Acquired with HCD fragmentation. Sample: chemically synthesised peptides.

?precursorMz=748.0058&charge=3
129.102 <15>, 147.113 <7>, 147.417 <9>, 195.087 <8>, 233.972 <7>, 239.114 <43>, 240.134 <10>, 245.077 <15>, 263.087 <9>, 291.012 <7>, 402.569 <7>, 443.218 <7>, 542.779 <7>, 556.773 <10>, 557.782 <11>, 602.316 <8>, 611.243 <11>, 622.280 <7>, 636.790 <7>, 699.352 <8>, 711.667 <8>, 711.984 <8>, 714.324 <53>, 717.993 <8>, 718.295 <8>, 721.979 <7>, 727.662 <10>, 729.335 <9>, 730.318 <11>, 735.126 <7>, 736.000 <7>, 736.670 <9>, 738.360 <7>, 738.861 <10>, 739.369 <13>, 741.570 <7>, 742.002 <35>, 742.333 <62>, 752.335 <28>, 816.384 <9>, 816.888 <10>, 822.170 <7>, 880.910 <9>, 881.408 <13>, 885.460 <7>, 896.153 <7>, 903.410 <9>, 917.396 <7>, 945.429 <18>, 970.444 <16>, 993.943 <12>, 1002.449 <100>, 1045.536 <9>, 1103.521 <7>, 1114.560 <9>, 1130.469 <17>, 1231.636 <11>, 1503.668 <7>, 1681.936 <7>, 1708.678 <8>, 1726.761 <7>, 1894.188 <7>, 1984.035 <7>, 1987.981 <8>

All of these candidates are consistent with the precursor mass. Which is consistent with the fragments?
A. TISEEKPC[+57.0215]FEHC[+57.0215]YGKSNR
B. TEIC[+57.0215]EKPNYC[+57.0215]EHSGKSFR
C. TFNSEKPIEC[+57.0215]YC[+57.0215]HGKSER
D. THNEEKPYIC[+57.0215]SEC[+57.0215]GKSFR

D, peptide THNEEKPYIC[+57.0215]SEC[+57.0215]GKSFR.

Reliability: 99%
Identified fragments: y16++ (1002.45); precursor-NH3+++ (742.33); y17+++ (714.32); b2 (239.11); precursor-H2O+++ (742.00); y12++ (752.34); y15++ (945.43); y9 (1130.47); y8 (970.44); y14++ 13C (881.41); y16-NH3++ (993.94); b5 (611.24); y13++ 13C (816.89); b9++ (556.77); y13++ (816.38); y14++ (880.91); b10++ (636.79); b15++ (917.40); y12 (1503.67); y10++ (622.28)